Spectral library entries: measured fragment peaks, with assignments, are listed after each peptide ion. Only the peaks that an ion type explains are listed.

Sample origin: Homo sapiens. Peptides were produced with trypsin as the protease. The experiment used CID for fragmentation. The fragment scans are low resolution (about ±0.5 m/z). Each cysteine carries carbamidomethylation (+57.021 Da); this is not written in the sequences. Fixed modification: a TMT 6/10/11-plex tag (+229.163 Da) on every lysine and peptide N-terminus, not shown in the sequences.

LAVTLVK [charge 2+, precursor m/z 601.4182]
315.23:34 a1
343.16:64 b1
376.18:91 y1
377.20:15 y1+i
414.30:86 b2
475.29:52 y2
476.24:11 y2+i
513.36:80 b3
514.28:12 b3+i
570.42:10 y3-H2O
588.29:57 y3
589.42:21 y3+i
614.28:28 b4
615.17:10 b4+i
689.42:92 y4
690.39:18 y4+i
709.42:21 b5-H2O
727.45:54 b5
728.38:12 b5+i
826.37:49 b6
859.56:100 y6
860.61:31 y6+i
Assignment confidence: almost certain, 99%

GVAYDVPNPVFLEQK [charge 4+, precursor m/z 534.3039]
376.27:21 y1
377.23:3 y1+i
417.97:23 b6²⁺
447.46:11 y5²⁺
457.30:4 b3
504.36:13 y2
505.43:3 y2+i
545.49:3 y7²⁺
633.35:4 y3
651.24:100 y9²⁺
735.33:24 b5
736.34:12 b5+i
834.39:13 b6
835.35:7 b6+i
Assignment confidence: almost certain, 99%

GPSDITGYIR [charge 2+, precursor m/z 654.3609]
287.22:8 b1
434.22:2 y3-NH3
471.28:3 b3
508.32:6 y4
586.23:100 b4
609.25:8 y5
645.45:35 precursor-H2O²⁺
699.24:9 b5
704.33:3 y6-H2O
705.28:3 y6-NH3
722.34:96 y6
723.39:19 y6+i
800.46:10 b6
819.32:3 y7-H2O
820.43:3 y7-NH3
857.47:25 b7
858.58:4 b7+i
1020.43:24 b8
1021.47:25 y9
1022.57:6 y9+i
1133.58:17 b9
1134.66:8 b9+i
Assignment confidence: almost certain, 99%

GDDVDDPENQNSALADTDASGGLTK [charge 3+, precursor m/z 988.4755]
376.29:51 y1
477.31:91 y2
478.32:24 y2+i
590.51:26 y3
616.27:18 b4
647.38:51 y4
648.40:17 y4+i
704.43:100 y5
705.39:46 y5+i
731.18:27 b5
749.38:19 b12-H2O²⁺
791.40:55 y6
792.54:29 y6+i
846.25:81 b6
847.35:35 b6+i
850.80:52 b14²⁺
862.51:23 y7
863.69:16 y7+i
886.33:56 b15²⁺
946.45:14 y17²⁺
1051.85:20 b18²⁺
1072.56:28 b8
1078.61:35 y9
1079.65:21 y9+i
1087.43:62 b19²⁺
1175.69:13 y10-H2O
1186.44:16 b9
1187.68:48 b22²⁺
1193.62:36 y10
1194.61:20 y10+i
1244.42:54 b23²⁺
1264.62:24 y11
1265.74:22 y11+i
1314.66:22 b10
1315.60:22 b10+i
1586.79:22 b13
1770.89:15 b15
Assignment confidence: almost certain, 99%

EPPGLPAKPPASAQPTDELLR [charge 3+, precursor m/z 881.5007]
331.25:9 a1
359.21:28 b1
530.16:15 y4
625.13:85 b8²⁺
698.28:28 y13²⁺
723.31:17 b5
757.41:6 b11²⁺
762.48:100 y20³⁺
843.34:14 y7
891.45:14 b7
900.57:10 b14²⁺
960.95:54 y16²⁺
1045.75:6 y18²⁺
1094.56:17 y19²⁺
1129.68:7 y10
1248.83:7 b8
1249.78:6 b8+i
1394.81:25 y13
Assignment confidence: almost certain, 99%